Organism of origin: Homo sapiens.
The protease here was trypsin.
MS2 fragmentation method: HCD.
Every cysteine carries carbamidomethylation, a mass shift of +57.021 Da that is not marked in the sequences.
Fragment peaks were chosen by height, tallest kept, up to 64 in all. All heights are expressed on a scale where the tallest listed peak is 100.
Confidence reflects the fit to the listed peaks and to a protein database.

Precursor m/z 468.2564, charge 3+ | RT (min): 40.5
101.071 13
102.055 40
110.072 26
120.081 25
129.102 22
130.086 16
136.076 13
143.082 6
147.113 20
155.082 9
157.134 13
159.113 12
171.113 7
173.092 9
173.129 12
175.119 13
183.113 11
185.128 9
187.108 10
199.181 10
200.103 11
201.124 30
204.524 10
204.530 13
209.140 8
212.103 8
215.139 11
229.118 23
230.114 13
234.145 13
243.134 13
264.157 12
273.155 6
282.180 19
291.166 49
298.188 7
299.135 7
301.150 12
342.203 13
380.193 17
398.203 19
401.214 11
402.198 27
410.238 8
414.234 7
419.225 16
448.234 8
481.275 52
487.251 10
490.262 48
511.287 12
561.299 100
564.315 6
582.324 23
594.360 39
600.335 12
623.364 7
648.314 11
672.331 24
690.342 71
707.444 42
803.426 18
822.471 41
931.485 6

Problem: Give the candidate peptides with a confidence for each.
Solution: {"ISVATGALEAAQGSK": "99%"}

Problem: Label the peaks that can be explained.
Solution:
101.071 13 Q immonium
102.055 40 E immonium
110.072 26 ?
120.081 25 ?
129.102 22 y1-H2O
130.086 16 y1-NH3
136.076 13 ?
143.082 6 int(AA)
147.113 20 y1
155.082 9 int(AT-H2O)
157.134 13 int(AL-CO)
159.113 12 int(SV-CO)
171.113 7 int(VA)
173.092 9 int(AT)
173.129 12 a2
175.119 13 ?
183.113 11 b2-H2O
185.128 9 int(AL)
187.108 10 int(SV)
199.181 10 ?
200.103 11 int(AQ)
201.124 30 b2
204.524 10 ?
204.530 13 ?
209.140 8 ?
212.103 8 int(ATG-H2O)
215.139 11 int(LE-CO)
229.118 23 ?
230.114 13 int(ATG)
234.145 13 y2
243.134 13 int(LE)
264.157 12 ?
273.155 6 y3-H2O
282.180 19 b3-H2O
291.166 49 y3
298.188 7 ?
299.135 7 ?
301.150 12 int(ATGA)
342.203 13 ?
380.193 17 ?
398.203 19 ?
401.214 11 y4-H2O
402.198 27 y4-NH3
410.238 8 ?
414.234 7 ?
419.225 16 y4
448.234 8 ?
481.275 52 ?
487.251 10 ?
490.262 48 y5
511.287 12 b6-H2O
561.299 100 y6
564.315 6 ?
582.324 23 b7-H2O
594.360 39 ?
600.335 12 b7
623.364 7 ?
648.314 11 ?
672.331 24 y7-H2O
690.342 71 y7
707.444 42 ?
803.426 18 y8
822.471 41 ?
931.485 6 y10

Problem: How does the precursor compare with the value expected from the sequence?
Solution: The calculated value is m/z 468.2561, and the resulting error is +0.7 ppm.

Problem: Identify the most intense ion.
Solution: The peak at m/z 561.299 belongs to y6, i.e. the last 6 residues (AAQGSK), charge 1+.

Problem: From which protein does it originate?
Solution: Host cell factor 1 (HCFC1, P51610), residues 1149 to 1163.